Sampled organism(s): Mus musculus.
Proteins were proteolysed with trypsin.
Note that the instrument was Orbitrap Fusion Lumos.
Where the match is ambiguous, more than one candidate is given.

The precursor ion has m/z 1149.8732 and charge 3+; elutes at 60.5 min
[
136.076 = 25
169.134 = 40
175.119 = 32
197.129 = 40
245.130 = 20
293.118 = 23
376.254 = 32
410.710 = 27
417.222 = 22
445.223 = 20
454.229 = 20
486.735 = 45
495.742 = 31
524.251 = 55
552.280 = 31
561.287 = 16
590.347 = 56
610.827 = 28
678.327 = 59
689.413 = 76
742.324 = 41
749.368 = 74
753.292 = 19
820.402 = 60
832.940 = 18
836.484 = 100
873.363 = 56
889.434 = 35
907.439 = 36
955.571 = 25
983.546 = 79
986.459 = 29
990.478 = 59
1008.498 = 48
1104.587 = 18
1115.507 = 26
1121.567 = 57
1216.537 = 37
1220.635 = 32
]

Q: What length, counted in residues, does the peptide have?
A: It has 28 residues.

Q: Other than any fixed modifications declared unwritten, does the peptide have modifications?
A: Yes. Modification(s): a TMTpro tag on the N-terminus.

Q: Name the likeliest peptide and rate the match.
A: (tmtpro)-EEDAASTLVTGSEYETMLTEIMSMGYER
Posterior probability: 99%
Next best: nothing close

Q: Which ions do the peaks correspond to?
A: 749.368 [b4], 820.402 [b5], 678.327 [b3], 990.478 [b7-H2O], 1121.567 [b8], 873.363 [y7], 524.251 [y4], 1008.498 [b7], 742.324 [y6], 1216.537 [y10], 907.439 [b6], 889.434 [b6-H2O], 175.119 [y1], 1220.635 [b9], 986.459 [y8], 1115.507 [y9], 136.076 [immonium Y]

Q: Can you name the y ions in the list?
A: y1, y4, y6, y7, y8, y9 and y10.

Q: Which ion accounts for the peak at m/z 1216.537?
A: Ion: y10. m/z: 1216.537. Corresponds to the last 10 residues (TEIMSMGYER), charge 1+.

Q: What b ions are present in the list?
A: b3, b4, b5, b6, b7, b8 and b9.